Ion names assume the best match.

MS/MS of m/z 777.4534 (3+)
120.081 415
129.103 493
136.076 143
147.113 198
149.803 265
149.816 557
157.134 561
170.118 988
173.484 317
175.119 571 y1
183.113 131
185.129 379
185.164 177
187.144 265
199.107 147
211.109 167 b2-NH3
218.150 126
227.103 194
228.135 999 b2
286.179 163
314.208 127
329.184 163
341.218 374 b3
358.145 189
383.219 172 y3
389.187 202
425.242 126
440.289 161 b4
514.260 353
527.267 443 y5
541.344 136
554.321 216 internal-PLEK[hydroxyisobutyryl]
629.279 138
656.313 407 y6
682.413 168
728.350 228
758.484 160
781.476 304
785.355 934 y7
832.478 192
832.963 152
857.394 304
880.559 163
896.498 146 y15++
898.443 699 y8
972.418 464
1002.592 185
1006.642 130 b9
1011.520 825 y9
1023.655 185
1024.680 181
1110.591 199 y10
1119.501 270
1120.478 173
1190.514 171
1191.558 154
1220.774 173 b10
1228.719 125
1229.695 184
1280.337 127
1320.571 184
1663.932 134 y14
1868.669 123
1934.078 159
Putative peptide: LNLVVKPLEK[hydroxyisobutyryl]VLLEEGSAHR (90%)
Mods: hydroxyisobutyrylation on K10; Chemical formula: C105H180N28O31; Calculated monoisotopic mass: 2329.3369 Da; Mass error: +0.6 ppm; Share of listed intensity explained: 37%; Order taken from the database: L1-N2, P7-E9, G16-S17, A18-H19

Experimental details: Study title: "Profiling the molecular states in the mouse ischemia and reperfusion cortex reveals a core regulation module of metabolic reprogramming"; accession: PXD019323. Organism: Mus musculus. The proteins were cleaved with trypsin. Precursors were fragmented using HCD; instrument: Q Exactive Plus.